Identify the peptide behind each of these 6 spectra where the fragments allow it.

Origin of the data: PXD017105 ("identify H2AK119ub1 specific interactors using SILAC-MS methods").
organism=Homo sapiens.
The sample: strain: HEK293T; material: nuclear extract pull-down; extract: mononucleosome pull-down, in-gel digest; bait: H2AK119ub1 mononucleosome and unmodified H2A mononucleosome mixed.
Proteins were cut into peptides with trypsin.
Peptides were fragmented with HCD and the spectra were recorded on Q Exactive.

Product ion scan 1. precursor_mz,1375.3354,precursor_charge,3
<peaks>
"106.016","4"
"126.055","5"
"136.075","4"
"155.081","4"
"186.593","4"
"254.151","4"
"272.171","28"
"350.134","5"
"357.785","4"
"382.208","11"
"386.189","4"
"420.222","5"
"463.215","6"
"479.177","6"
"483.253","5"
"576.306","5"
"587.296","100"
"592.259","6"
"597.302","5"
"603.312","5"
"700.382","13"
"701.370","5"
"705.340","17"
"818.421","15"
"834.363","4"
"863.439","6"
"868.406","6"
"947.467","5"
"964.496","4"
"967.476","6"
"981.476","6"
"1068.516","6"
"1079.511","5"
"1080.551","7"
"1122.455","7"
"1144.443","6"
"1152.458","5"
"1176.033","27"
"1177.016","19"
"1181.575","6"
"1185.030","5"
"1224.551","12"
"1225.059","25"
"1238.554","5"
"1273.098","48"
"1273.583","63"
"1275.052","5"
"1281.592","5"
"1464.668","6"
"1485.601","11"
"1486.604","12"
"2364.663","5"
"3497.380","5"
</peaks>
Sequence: LLEGYEIYVTP[Oxidation]GVQPPPPQMGEIISC[Carbamidomethyl]C[Carbamidomethyl]GGTYLPSMPR at M+1 (confidence 0.90)
Peaks accounted for:
<peaks>
"106.016","4" = ?
"126.055","5" = ?
"136.075","4" = Y immonium
"155.081","4" = ?
"186.593","4" = ?
"254.151","4" = ?
"272.171","28" = y2+
"350.134","5" = int EGY
"357.785","4" = ?
"382.208","11" = int GVQP
"386.189","4" = y3-NH3+
"420.222","5" = int QPPP
"463.215","6" = int LEGY
"479.177","6" = int EGYE
"483.253","5" = ?
"576.306","5" = b5+
"587.296","100" = y5+
"592.259","6" = ?
"597.302","5" = ?
"603.312","5" = ?
"700.382","13" = y6+
"701.370","5" = ?
"705.340","17" = b6+
"818.421","15" = b7+
"834.363","4" = ?
"863.439","6" = y7+
"868.406","6" = ?
"947.467","5" = y8-NH3+
"964.496","4" = y8+
"967.476","6" = ?
"981.476","6" = b8+
"1068.516","6" = ?
"1079.511","5" = ?
"1080.551","7" = b9+
"1122.455","7" = ?
"1144.443","6" = ?
"1152.458","5" = ?
"1176.033","27" = y21++
"1177.016","19" = ?
"1181.575","6" = ?
"1185.030","5" = ?
"1224.551","12" = y22++
"1225.059","25" = y22++ M+1
"1238.554","5" = y11+
"1273.098","48" = y23++
"1273.583","63" = ?
"1275.052","5" = ?
"1281.592","5" = ?
"1464.668","6" = ?
"1485.601","11" = y13+
"1486.604","12" = y13+ M+1
"2364.663","5" = ?
"3497.380","5" = ?
</peaks>

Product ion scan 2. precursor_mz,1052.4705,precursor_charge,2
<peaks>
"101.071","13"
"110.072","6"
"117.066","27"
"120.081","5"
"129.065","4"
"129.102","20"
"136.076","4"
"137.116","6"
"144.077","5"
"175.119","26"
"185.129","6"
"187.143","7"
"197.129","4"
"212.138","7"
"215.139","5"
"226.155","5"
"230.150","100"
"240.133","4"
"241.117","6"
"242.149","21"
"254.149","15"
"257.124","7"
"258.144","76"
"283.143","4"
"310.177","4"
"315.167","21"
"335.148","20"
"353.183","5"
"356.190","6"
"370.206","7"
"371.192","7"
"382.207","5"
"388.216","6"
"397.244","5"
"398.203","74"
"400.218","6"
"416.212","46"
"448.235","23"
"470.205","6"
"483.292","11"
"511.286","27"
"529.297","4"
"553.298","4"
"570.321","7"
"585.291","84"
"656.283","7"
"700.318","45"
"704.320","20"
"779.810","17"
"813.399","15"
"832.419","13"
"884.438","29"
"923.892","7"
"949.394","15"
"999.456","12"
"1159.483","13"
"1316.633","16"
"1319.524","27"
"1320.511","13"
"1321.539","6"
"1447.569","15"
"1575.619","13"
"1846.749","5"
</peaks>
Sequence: [Carbamidomethyl]-SLGTIQQC[Carbamidomethyl]C[Carbamidomethyl]DAIDHLC[Carbamidomethyl]R (confidence 0.75)
Peaks accounted for:
<peaks>
"101.071","13" = Q immonium
"110.072","6" = H immonium
"117.066","27" = a1+
"120.081","5" = ?
"129.065","4" = ?
"129.102","20" = ?
"136.076","4" = ?
"137.116","6" = ?
"144.077","5" = ?
"175.119","26" = y1+
"185.129","6" = int AI
"187.143","7" = int TI-CO
"197.129","4" = int TI-H2O
"212.138","7" = ?
"215.139","5" = int TI
"226.155","5" = ?
"230.150","100" = a2+
"240.133","4" = b2-H2O+
"241.117","6" = ?
"242.149","21" = int IQ
"254.149","15" = ?
"257.124","7" = int QQ
"258.144","76" = b2+
"283.143","4" = ?
"310.177","4" = ?
"315.167","21" = b3+
"335.148","20" = y2+
"353.183","5" = ?
"356.190","6" = ?
"370.206","7" = int IQQ
"371.192","7" = ?
"382.207","5" = ?
"388.216","6" = a4+
"397.244","5" = ?
"398.203","74" = b4-H2O+
"400.218","6" = int GTIQ
"416.212","46" = b4+
"448.235","23" = y3+
"470.205","6" = ?
"483.292","11" = ?
"511.286","27" = b5-H2O+
"529.297","4" = b5+
"553.298","4" = ?
"570.321","7" = ?
"585.291","84" = y4+
"656.283","7" = ?
"700.318","45" = y5+
"704.320","20" = ?
"779.810","17" = y12-NH3++
"813.399","15" = y6+
"832.419","13" = ?
"884.438","29" = y7+
"923.892","7" = y15++
"949.394","15" = ?
"999.456","12" = y8+
"1159.483","13" = y9+
"1316.633","16" = ?
"1319.524","27" = y10+
"1320.511","13" = ?
"1321.539","6" = ?
"1447.569","15" = y11+
"1575.619","13" = ?
"1846.749","5" = ?
</peaks>

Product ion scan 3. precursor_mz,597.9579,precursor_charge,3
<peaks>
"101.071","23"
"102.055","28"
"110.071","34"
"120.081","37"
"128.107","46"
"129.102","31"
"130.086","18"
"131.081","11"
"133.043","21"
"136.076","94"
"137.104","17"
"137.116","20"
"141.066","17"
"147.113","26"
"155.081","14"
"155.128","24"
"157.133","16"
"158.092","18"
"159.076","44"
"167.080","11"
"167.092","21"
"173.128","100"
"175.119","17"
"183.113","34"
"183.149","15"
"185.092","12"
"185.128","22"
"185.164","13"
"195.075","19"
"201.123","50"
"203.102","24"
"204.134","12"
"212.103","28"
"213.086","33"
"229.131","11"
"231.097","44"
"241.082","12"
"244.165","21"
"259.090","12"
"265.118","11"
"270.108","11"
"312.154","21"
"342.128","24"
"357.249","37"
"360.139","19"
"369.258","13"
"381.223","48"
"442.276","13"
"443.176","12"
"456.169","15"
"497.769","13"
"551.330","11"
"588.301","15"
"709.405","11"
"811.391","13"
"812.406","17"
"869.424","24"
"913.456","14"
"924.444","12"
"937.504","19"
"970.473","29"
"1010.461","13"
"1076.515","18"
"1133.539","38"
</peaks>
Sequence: VTEETVYTC[Carbamidomethyl]TGH[Carbamidomethyl]PLK (confidence 0.60); VTEE[Carbamidomethyl]TVYTC[Carbamidomethyl]TGHPLK (confidence 0.10)
Same sequence; the site is what is uncertain.
Peaks accounted for, assuming the first:
<peaks>
"101.071","23" = ?
"102.055","28" = E immonium
"110.071","34" = H immonium
"120.081","37" = ?
"128.107","46" = ?
"129.102","31" = y1-H2O+
"130.086","18" = y1-NH3+
"131.081","11" = ?
"133.043","21" = C(cam) immonium
"136.076","94" = Y immonium
"137.104","17" = ?
"137.116","20" = ?
"141.066","17" = ?
"147.113","26" = y1+
"155.081","14" = ?
"155.128","24" = ?
"157.133","16" = ?
"158.092","18" = ?
"159.076","44" = ?
"167.080","11" = ?
"167.092","21" = ?
"173.128","100" = a2+
"175.119","17" = ?
"183.113","34" = b2-H2O+
"183.149","15" = ?
"185.092","12" = ?
"185.128","22" = ?
"185.164","13" = ?
"195.075","19" = ?
"201.123","50" = b2+
"203.102","24" = ?
"204.134","12" = ?
"212.103","28" = ?
"213.086","33" = ?
"229.131","11" = ?
"231.097","44" = ?
"241.082","12" = ?
"244.165","21" = ?
"259.090","12" = ?
"265.118","11" = ?
"270.108","11" = ?
"312.154","21" = b3-H2O+
"342.128","24" = int TEE-H2O
"357.249","37" = y3+
"360.139","19" = int TEE
"369.258","13" = ?
"381.223","48" = ?
"442.276","13" = ?
"443.176","12" = ?
"456.169","15" = ?
"497.769","13" = ?
"551.330","11" = y4+
"588.301","15" = ?
"709.405","11" = y6+
"811.391","13" = ?
"812.406","17" = ?
"869.424","24" = y7+
"913.456","14" = ?
"924.444","12" = ?
"937.504","19" = ?
"970.473","29" = y8+
"1010.461","13" = ?
"1076.515","18" = ?
"1133.539","38" = y9+
</peaks>

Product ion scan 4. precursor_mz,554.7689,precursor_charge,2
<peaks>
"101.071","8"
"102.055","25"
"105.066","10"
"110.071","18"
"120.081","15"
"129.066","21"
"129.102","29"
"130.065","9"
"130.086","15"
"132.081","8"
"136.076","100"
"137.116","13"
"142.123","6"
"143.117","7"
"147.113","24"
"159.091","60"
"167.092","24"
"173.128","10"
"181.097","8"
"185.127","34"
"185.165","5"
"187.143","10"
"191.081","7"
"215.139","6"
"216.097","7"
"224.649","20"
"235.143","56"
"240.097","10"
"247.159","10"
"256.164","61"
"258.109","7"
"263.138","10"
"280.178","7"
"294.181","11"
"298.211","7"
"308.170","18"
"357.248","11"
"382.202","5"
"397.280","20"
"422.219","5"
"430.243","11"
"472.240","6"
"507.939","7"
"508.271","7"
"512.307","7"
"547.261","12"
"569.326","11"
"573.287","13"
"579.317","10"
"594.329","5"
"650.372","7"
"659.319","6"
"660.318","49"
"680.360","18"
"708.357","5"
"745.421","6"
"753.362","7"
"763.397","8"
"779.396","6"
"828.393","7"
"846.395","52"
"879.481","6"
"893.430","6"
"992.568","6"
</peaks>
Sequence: VYWSTTDAR[Label:13C(6)15N(4)] (confidence 0.99)
Peaks accounted for:
<peaks>
"101.071","8" = ?
"102.055","25" = ?
"105.066","10" = ?
"110.071","18" = ?
"120.081","15" = ?
"129.066","21" = ?
"129.102","29" = ?
"130.065","9" = ?
"130.086","15" = ?
"132.081","8" = ?
"136.076","100" = Y immonium
"137.116","13" = ?
"142.123","6" = ?
"143.117","7" = ?
"147.113","24" = ?
"159.091","60" = W immonium
"167.092","24" = ?
"173.128","10" = ?
"181.097","8" = ?
"185.127","34" = y1+
"185.165","5" = ?
"187.143","10" = ?
"191.081","7" = ?
"215.139","6" = ?
"216.097","7" = ?
"224.649","20" = ?
"235.143","56" = a2+
"240.097","10" = ?
"247.159","10" = ?
"256.164","61" = y2+
"258.109","7" = ?
"263.138","10" = b2+
"280.178","7" = ?
"294.181","11" = ?
"298.211","7" = ?
"308.170","18" = ?
"357.248","11" = ?
"382.202","5" = ?
"397.280","20" = ?
"422.219","5" = ?
"430.243","11" = ?
"472.240","6" = y4+
"507.939","7" = ?
"508.271","7" = ?
"512.307","7" = ?
"547.261","12" = ?
"569.326","11" = ?
"573.287","13" = y5+
"579.317","10" = ?
"594.329","5" = ?
"650.372","7" = ?
"659.319","6" = ?
"660.318","49" = y6+
"680.360","18" = ?
"708.357","5" = ?
"745.421","6" = ?
"753.362","7" = ?
"763.397","8" = ?
"779.396","6" = ?
"828.393","7" = y7-H2O+
"846.395","52" = y7+
"879.481","6" = ?
"893.430","6" = ?
"992.568","6" = ?
</peaks>

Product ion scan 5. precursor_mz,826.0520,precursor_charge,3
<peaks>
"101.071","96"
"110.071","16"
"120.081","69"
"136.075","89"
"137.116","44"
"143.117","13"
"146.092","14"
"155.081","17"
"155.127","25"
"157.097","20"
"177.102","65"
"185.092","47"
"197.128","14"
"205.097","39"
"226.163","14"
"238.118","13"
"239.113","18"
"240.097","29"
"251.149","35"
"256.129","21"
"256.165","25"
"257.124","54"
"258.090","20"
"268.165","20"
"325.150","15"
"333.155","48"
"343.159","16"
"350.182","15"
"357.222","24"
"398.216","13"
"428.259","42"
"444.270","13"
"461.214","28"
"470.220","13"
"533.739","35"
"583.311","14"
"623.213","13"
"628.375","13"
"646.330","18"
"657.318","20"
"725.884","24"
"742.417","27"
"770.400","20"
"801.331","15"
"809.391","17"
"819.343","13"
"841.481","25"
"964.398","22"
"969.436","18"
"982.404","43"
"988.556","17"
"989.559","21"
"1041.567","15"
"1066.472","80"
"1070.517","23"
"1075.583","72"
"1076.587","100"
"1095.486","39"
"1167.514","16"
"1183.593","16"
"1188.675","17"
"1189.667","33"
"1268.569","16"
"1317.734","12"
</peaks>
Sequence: LHFSC[Carbamidomethyl]SSYLITTPC[Carbamidomethyl]YSDAFAK[Label:13C(6)15N(2)] (confidence 0.99)
Peaks accounted for:
<peaks>
"101.071","96" = ?
"110.071","16" = H immonium
"120.081","69" = F immonium
"136.075","89" = Y immonium
"137.116","44" = y1-H2O+
"143.117","13" = ?
"146.092","14" = ?
"155.081","17" = ?
"155.127","25" = y1+
"157.097","20" = ?
"177.102","65" = ?
"185.092","47" = ?
"197.128","14" = ?
"205.097","39" = ?
"226.163","14" = y2+
"238.118","13" = ?
"239.113","18" = ?
"240.097","29" = ?
"251.149","35" = b2+
"256.129","21" = ?
"256.165","25" = ?
"257.124","54" = ?
"258.090","20" = ?
"268.165","20" = ?
"325.150","15" = ?
"333.155","48" = ?
"343.159","16" = ?
"350.182","15" = ?
"357.222","24" = ?
"398.216","13" = b3+
"428.259","42" = ?
"444.270","13" = y4+
"461.214","28" = ?
"470.220","13" = ?
"533.739","35" = y9++
"583.311","14" = ?
"623.213","13" = int PC[Carbamidomethyl]YSD
"628.375","13" = ?
"646.330","18" = y6+
"657.318","20" = ?
"725.884","24" = ?
"742.417","27" = ?
"770.400","20" = ?
"801.331","15" = b7-H2O+
"809.391","17" = y7+
"819.343","13" = b7+
"841.481","25" = ?
"964.398","22" = b8-H2O+
"969.436","18" = ?
"982.404","43" = b8+
"988.556","17" = ?
"989.559","21" = ?
"1041.567","15" = ?
"1066.472","80" = y9+
"1070.517","23" = ?
"1075.583","72" = ?
"1076.587","100" = ?
"1095.486","39" = b9+
"1167.514","16" = y10+
"1183.593","16" = ?
"1188.675","17" = ?
"1189.667","33" = ?
"1268.569","16" = y11+
"1317.734","12" = ?
</peaks>

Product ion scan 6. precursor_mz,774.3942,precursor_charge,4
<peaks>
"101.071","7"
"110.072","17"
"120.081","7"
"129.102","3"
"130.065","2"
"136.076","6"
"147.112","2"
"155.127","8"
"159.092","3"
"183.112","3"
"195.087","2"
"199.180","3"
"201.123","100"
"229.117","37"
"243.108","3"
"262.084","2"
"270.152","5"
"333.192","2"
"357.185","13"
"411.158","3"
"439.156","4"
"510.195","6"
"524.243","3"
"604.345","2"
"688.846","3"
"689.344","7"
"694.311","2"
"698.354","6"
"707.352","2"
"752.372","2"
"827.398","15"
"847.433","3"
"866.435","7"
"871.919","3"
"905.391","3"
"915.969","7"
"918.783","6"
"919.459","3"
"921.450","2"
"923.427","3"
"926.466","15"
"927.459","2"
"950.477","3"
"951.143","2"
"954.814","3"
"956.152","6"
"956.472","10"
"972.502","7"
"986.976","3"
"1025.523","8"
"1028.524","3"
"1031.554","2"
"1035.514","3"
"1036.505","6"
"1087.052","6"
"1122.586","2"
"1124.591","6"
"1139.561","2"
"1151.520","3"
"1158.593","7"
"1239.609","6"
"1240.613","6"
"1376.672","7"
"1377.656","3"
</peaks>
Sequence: DLIDEGHAATQLVNQLHDVVVENNLSDK[Label:13C(6)15N(2)] (confidence 0.99)
Peaks accounted for:
<peaks>
"101.071","7" = Q immonium
"110.072","17" = H immonium
"120.081","7" = ?
"129.102","3" = ?
"130.065","2" = ?
"136.076","6" = ?
"147.112","2" = ?
"155.127","8" = y1+
"159.092","3" = ?
"183.112","3" = ?
"195.087","2" = int GH
"199.180","3" = ?
"201.123","100" = a2+
"229.117","37" = b2+
"243.108","3" = int NQ
"262.084","2" = ?
"270.152","5" = y2+
"333.192","2" = ?
"357.185","13" = y3+
"411.158","3" = ?
"439.156","4" = int DEGH
"510.195","6" = ?
"524.243","3" = ?
"604.345","2" = ?
"688.846","3" = y12++
"689.344","7" = ?
"694.311","2" = ?
"698.354","6" = y6+
"707.352","2" = ?
"752.372","2" = ?
"827.398","15" = y7+
"847.433","3" = ?
"866.435","7" = y15++
"871.919","3" = ?
"905.391","3" = ?
"915.969","7" = y16++
"918.783","6" = ?
"919.459","3" = b17-H2O++
"921.450","2" = ?
"923.427","3" = ?
"926.466","15" = y8+
"927.459","2" = ?
"950.477","3" = ?
"951.143","2" = ?
"954.814","3" = ?
"956.152","6" = y26+++
"956.472","10" = ?
"972.502","7" = y17++
"986.976","3" = ?
"1025.523","8" = y9+
"1028.524","3" = ?
"1031.554","2" = ?
"1035.514","3" = b19++
"1036.505","6" = ?
"1087.052","6" = y19++
"1122.586","2" = y20++
"1124.591","6" = y10+
"1139.561","2" = ?
"1151.520","3" = b11+
"1158.593","7" = ?
"1239.609","6" = y11+
"1240.613","6" = y11+ M+1
"1376.672","7" = y12+
"1377.656","3" = ?
</peaks>